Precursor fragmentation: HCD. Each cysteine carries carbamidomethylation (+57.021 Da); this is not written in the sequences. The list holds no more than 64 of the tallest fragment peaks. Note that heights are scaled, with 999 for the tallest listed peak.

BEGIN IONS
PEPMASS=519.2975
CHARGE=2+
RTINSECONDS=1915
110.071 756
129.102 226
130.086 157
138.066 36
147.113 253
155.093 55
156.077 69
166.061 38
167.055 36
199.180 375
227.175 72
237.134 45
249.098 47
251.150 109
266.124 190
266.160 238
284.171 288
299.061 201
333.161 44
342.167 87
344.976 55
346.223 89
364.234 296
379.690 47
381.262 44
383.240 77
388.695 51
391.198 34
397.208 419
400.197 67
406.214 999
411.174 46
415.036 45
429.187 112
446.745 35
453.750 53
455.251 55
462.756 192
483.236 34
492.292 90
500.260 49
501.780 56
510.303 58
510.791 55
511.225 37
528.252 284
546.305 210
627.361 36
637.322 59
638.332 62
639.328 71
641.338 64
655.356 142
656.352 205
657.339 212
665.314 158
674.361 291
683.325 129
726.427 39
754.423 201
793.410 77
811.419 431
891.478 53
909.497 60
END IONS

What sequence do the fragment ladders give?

Precursor at m/z 519.2975 and 2+, hence neutral mass 1036.580 Da.

Series: y; read from: C-terminus; start: water plus a proton (19.018):
y1 147.113: +128.095 = K
y2 284.171: +137.058 = H
y3 383.240: +99.069 = V
y4 546.305: +163.065 = Y
y5 674.361: +128.056 = Q
y6 811.419: +137.058 = H
Final y -> MH+: 226.17 = a mass that would fit L/I + L/I

b series, read from the N-terminus, starting from a proton (1.007):
b2 227.175: +226.168 = a mass that would fit L/I + L/I
b3 364.234: +137.059 = H
b4 492.292: +128.058 = Q
b5 655.356: +163.064 = Y
b6 754.423: +99.067 = V
b7 891.478: +137.055 = H
Delta mass, final b ion to full peptide (MH+ minus water): 128.10 = K

Together the steps give <gap 226.168>HQYVHK, with each open stretch written as its mass.

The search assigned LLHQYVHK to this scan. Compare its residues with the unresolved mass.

LL accounts for the 226.168 gap (calc. 226.168).
Whole peptide: calculated 1036.582 Da, measured 1036.580.

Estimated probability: 99%
What each peak is: 406.214 y6++, 110.071 immonium H, 811.419 y6, 199.180 a2, 364.234 b3, 674.361 y5, 284.171 y2, 528.252 internal HQYV, 147.113 y1, 266.160 y2-H2O, 129.102 y1-H2O, 657.339 y5-NH3, 546.305 y4, 754.423 b6, 462.756 y7++, 266.124 internal HQ, 130.086 y1-NH3, 655.356 b5, 429.187 internal HQY, 251.150 internal LH, 492.292 b4, 346.223 b3-H2O, 383.240 y3, 227.175 b2, 400.197 internal YVH, 638.332 b5-NH3, 891.478 b7, 237.134 internal VH, 726.427 a6, 627.361 a5, 391.198 internal QYV